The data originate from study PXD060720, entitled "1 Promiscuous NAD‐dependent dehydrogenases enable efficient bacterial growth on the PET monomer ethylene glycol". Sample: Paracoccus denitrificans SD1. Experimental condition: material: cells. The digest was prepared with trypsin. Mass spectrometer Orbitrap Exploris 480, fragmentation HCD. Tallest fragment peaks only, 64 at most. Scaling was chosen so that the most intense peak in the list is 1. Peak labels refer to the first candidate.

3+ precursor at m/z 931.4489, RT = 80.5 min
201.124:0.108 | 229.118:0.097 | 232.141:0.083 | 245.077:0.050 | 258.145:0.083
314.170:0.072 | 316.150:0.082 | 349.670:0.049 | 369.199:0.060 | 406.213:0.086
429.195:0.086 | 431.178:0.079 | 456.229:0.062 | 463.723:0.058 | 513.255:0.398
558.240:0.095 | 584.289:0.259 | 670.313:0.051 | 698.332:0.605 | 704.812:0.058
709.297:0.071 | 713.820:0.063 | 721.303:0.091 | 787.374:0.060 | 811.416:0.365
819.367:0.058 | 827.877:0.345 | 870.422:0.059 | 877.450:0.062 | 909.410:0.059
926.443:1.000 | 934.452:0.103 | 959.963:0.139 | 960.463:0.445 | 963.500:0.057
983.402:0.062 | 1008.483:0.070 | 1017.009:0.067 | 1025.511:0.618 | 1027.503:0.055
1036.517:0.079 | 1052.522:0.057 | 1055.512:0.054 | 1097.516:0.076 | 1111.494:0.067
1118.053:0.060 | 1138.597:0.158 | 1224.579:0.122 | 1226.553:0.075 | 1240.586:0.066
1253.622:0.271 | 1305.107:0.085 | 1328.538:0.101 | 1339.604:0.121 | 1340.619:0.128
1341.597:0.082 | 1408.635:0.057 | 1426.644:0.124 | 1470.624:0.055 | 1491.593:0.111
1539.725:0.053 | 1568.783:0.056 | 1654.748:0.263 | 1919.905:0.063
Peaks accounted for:
| m/z | ion |
|---|---|
| 232.141 | y2 +GR |
| 369.199 | y3 +H |
| 456.229 | y4 +S |
| 513.255 | y5 +G |
| 584.289 | y6 +A |
| 698.332 | y7 +N |
| 349.670 | y7++ |
| 811.416 | y8 +I |
| 406.213 | y8++ |
| 926.443 | y9 +D |
| 463.723 | y9++ |
| 1025.511 | y10 +V |
| 1138.597 | y11 +I |
| 1253.622 | y12 +D |
| 1036.517 | y19++ |
| 1118.053 | y20++ +Y |
| 314.170 | b3 +LAE |
| 429.195 | b4 +D |
| 558.240 | b5 +E |
| 721.303 | b6 +Y |
| 983.402 | b8 +FD |
| 1111.494 | b9 +K |
| 1224.579 | b10 +I |
| 1339.604 | b11 +D |
| 1426.644 | b12 +S |
| 713.820 | b12++ |
| 1539.725 | b13 +I |
| 1654.748 | b14 +D |
| 827.877 | b14++ |
| 909.410 | y9-NH3 |
| 1008.483 | y10-NH3 |
| 1408.635 | b12-H2O |
| 704.812 | b12-H2O++ |
| 819.367 | b14-NH3++ |
| 201.124 | int SI |
| 229.118 | int ID |
| 245.077 | int ED |
| 316.150 | int IDS |
| 431.178 | int DSID |
| 1340.619 | b11 M+1 |
Suggested sequence: LAEDEYFDKIDSIDIVDINAGSHGR
Reliability: 0.99
Other possibilities: none
Modifications: none
Chemical formula: C121H186N32O44
Calculated mass: 2791.3301 Da
Intensity explained: 76%
Bonds covered: 20 of 24
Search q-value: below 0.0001
Protein's organism: Paracoccus denitrificans
Observed mass: 2791.325 Da
Residues whose order the peaks leave open: L1-E3, F7-D8, G24-R25